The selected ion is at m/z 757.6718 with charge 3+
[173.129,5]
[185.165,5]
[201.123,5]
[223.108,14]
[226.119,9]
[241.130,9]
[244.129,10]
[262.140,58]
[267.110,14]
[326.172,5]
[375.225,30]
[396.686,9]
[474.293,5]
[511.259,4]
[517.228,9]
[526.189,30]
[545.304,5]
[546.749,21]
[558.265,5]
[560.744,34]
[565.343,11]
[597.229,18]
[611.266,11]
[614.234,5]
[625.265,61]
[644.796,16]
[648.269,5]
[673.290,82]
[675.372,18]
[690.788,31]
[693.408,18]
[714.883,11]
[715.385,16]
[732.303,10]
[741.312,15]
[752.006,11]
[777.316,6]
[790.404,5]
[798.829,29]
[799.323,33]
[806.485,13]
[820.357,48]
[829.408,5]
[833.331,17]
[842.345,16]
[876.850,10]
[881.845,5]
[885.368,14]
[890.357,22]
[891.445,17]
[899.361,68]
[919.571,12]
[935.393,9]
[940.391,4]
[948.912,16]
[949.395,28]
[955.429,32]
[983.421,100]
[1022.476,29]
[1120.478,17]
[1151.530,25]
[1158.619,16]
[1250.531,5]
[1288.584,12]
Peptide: TREGNDFYHEMTDSNVIDK (confidence 99%)
Calculated monoisotopic mass: 2269.9910 Da
Marked peaks: b(2)-NH3 at 241.130; y(2)-H2O at 244.129; y(2) at 262.140; int HE at 267.110; y(3) at 375.225; y(4) at 474.293; b(5) at 558.265; b(9) 2+ at 560.744; b(10) 2+ at 625.265; y(11) 2+ at 644.796; b(6) at 673.290; y(6) at 675.372; b(11) 2+ at 690.788; b(12)-H2O 2+ at 732.303; b(12) 2+ at 741.312; precursor-NH3 3+ at 752.006; y(7) at 790.404; b(13) 2+ at 798.829; b(7) at 820.357; b(14)-H2O 2+ at 833.331; b(14) 2+ at 842.345; b(15)-H2O 2+ at 890.357; y(8) at 891.445; b(15) 2+ at 899.361; b(16)-NH3 2+ at 940.391; a(8) at 955.429; b(8) at 983.421; y(9) at 1022.476; b(9) at 1120.478; y(10) at 1151.530; y(11) at 1288.584

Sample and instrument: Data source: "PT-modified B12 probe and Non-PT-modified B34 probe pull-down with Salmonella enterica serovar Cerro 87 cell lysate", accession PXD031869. Species of origin: Salmonella enterica subsp. enterica serovar Cerro. Pull-down of proteins from Salmonella enterica serovar Cerro 87 lysate using biotinylated DNA probes with or without phosphorothioate (PT) modification. The design compares proteins bound to the PT-modified probe (B12) with those bound to the non-PT probe (B34), which has the same sequence. Recorded for this sample: strain: Cerro 87; material: cell lysate pull-down; medium: LB; treatment: PT-modified DNA probe B12 pull-down. The digest was prepared with trypsin. The measurements were made on Q Exactive.